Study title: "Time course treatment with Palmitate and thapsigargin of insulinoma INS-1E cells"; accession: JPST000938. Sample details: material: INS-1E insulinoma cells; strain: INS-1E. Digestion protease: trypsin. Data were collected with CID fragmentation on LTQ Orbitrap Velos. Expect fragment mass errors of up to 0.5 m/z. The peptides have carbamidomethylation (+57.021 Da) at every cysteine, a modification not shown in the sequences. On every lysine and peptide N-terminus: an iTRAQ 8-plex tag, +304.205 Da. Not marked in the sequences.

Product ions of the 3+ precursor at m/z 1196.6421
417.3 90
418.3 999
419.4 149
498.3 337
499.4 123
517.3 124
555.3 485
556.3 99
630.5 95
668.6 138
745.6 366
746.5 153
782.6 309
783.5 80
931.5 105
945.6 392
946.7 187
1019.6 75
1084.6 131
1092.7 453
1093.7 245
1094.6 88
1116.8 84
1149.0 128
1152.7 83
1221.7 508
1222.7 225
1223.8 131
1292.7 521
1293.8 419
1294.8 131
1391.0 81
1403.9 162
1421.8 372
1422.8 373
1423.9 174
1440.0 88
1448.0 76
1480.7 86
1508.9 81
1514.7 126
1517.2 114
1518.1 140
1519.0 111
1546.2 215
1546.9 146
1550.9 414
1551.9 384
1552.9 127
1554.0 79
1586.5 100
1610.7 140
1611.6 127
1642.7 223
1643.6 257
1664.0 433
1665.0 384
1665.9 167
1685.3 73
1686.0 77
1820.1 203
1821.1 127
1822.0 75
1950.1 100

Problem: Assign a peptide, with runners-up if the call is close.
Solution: LVLDKDM[Oxidation]AEEGVLEEAEFYNIGPLIR - high

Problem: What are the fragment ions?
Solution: 418.3 b1, 419.4 b1 M+1, 498.3 y4, 517.3 b2, 555.3 y5, 556.3 y5 M+1, 630.5 b3, 668.6 y6, 745.6 b4, 746.5 b4 M+1, 782.6 y7, 783.5 y7 M+1, 945.6 y8, 946.7 y8 M+1, 1019.6 b13++, 1092.7 y9, 1093.7 y9 M+1, 1149.0 b15++ or y20++, 1221.7 y10, 1222.7 y10 M+1, 1292.7 y11, 1293.8 y11 M+1, 1403.9 b19++, 1421.8 y12, 1440.0 b7, 1517.2 b21++, 1546.2 b22++, 1550.9 y13, 1551.9 y13 M+1, 1664.0 y14, 1665.0 y14 M+1, 1820.1 y16, 1821.1 y16 M+1

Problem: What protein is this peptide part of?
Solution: Potassium channel tetramerization domain containing 17 (Kctd17, A0A8I6AKZ1, Rattus norvegicus), residues 139 to 164.

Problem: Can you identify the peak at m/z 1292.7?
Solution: m/z 1292.7 corresponds to y11, i.e. the last 11 residues (AEFYNIGPLIR), charge 1+.

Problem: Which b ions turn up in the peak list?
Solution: b1, b2, b3, b4, b7, b13, b19, b21 and b22.

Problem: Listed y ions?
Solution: y4, y5, y6, y7, y8, y9, y10, y11, y12, y13, y14 and y16.